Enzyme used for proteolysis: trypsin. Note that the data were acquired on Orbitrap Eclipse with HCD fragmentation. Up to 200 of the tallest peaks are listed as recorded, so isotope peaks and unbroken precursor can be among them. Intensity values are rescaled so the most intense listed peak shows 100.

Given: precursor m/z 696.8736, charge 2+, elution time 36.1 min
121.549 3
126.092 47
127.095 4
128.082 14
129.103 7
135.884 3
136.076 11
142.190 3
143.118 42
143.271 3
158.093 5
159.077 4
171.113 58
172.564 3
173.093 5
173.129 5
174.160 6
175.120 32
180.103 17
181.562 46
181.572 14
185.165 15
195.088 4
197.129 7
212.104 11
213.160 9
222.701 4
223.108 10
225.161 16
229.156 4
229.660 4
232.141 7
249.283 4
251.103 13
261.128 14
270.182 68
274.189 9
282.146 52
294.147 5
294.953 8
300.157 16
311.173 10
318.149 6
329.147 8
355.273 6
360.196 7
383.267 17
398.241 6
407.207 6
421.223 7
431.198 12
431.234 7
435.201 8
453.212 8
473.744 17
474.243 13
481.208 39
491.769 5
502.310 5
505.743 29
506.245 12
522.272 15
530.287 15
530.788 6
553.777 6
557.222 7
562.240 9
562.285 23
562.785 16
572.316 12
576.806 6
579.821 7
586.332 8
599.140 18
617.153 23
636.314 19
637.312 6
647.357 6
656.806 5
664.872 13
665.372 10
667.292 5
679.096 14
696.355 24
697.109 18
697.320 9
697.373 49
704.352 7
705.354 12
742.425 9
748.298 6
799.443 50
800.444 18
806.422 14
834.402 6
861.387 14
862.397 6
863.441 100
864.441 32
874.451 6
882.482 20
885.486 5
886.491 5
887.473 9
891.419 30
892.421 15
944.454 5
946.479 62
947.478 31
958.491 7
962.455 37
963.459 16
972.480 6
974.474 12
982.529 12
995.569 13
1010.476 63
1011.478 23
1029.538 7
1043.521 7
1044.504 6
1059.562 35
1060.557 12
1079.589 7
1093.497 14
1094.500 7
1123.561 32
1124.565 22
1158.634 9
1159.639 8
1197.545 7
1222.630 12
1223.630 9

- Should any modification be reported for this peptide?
  Modified: yes (oxidation on M5, acetylation on K7 and oxidation on M10).

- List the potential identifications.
  AVVLM[+15.9949]GK[+42.0106]NTM[+15.9949]VR
Estimated confidence: very high, 99%

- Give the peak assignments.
  175.120 (y1); 274.189 (y2); 421.223 (y3); 522.272 (y4); 636.314 (y5); 806.422 (y6); 863.441 (y7); 1010.476 (y8); 505.743 (y8^2); 1123.561 (y9); 562.285 (y9^2); 1222.630 (y10); 171.113 (b2); 270.182 (b3); 383.267 (b4); 158.093 (y1-NH3); 572.316 (y5-CH4SO); 742.425 (y6-CH4SO); 799.443 (y7-CH4SO); 946.479 (y8-CH4SO); 473.744 (y8-CH4SO^2); 1059.562 (y9-CH4SO); 530.287 (y9-CH4SO^2); 553.777 (y9-NH3^2); 1158.634 (y10-CH4SO); 143.118 (a2); 355.273 (a4); 664.872 (precursor-CH4SO^2); 318.149 (internal-LM[+15.9949]G); 360.196 (internal-VLM[+15.9949]); 126.092 (imm(K(ac)-NH3)); 127.095 (imm(K(ac)-NH3) isotope); 474.243 (y8-CH4SO^2 isotope); 506.245 (y8^2 isotope); 530.788 (y9-CH4SO^2 isotope); 562.785 (y9^2 isotope); 637.312 (y5 isotope); 665.372 (precursor-CH4SO^2 isotope); 800.444 (y7-CH4SO isotope); 864.441 (y7 isotope); 947.478 (y8-CH4SO isotope); 1011.478 (y8 isotope); 1060.557 (y9-CH4SO isotope); 1124.565 (y9 isotope); 1159.639 (y10-CH4SO isotope); 1223.630 (y10 isotope)

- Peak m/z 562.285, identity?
  The peak at m/z 562.285 comes from y9^2, that is, the last 9 residues (LMGKNTMVR), charge 2+.